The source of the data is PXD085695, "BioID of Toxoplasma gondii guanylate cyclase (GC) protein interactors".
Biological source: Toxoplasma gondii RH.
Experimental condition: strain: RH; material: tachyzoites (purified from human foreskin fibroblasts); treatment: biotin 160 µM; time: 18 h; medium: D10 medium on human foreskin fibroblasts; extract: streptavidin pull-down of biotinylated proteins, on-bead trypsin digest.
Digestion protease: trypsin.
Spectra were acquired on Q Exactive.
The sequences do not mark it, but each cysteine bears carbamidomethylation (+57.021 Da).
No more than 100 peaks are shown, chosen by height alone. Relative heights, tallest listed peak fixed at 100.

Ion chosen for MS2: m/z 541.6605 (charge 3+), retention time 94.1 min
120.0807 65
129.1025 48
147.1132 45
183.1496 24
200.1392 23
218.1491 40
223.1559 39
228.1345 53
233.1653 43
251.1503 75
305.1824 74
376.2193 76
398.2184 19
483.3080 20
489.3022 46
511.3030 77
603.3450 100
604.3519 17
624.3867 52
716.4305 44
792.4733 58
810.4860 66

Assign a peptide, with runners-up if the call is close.
LFLHIVSPLNLASAK
ID confidence: 98%
Also possible: none

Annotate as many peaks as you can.
m/z 120.0807: immonium F
m/z 129.1025: y1-H2O
m/z 147.1132: y1
m/z 200.1392: y2-H2O
m/z 218.1491: y2
m/z 223.1559: int. LH-CO
m/z 228.1345: int. LN
m/z 233.1653: a2
m/z 251.1503: int. LH
m/z 305.1824: y3
m/z 376.2193: y4
m/z 398.2184: int. FLH
m/z 483.3080: a4
m/z 489.3022: y5
m/z 511.3030: b4
m/z 603.3450: y6
m/z 604.3519: y6 isotope
m/z 624.3867: b5
m/z 716.4305: y7
m/z 792.4733: b7-H2O
m/z 810.4860: b7